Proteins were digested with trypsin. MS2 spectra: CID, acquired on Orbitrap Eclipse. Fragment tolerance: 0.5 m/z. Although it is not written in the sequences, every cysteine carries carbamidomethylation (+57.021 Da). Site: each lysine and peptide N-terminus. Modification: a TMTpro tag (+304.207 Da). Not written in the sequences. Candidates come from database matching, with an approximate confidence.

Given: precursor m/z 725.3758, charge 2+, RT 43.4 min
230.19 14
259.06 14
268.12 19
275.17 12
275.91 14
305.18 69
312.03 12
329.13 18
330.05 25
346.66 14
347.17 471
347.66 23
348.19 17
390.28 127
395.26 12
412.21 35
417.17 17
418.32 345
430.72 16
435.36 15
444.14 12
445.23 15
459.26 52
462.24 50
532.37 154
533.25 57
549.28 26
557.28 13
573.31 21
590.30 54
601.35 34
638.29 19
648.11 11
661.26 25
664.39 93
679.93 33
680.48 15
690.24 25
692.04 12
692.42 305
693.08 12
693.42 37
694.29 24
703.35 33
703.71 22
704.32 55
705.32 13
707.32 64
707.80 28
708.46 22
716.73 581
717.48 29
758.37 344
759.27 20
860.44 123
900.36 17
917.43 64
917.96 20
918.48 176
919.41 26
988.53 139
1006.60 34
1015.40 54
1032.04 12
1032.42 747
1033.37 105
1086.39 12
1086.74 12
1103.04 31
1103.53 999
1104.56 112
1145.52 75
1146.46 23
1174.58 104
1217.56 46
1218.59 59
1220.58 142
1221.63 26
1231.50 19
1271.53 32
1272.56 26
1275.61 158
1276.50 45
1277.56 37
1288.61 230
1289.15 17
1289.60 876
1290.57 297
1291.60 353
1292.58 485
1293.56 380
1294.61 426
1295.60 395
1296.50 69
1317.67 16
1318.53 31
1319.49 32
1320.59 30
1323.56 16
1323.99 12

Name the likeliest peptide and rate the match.
* INCPAGADATR: 99%

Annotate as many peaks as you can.
347.17 → y3
390.28 → a1
418.32 → b1
462.24 → y4
532.37 → b2
573.31 → y6-NH3
590.30 → y6
661.26 → y7
664.39 → a3
692.42 → b3
716.73 → precursor-H2O^2
758.37 → y8
759.27 → y8 isotope
860.44 → b5
917.43 → b6
918.48 → y9
919.41 → y9 isotope
988.53 → b7
1015.40 → y10-NH3
1032.42 → y10
1033.37 → y10 isotope
1103.53 → b8
1104.56 → b8 isotope
1174.58 → b9
1275.61 → b10
1276.50 → b10 isotope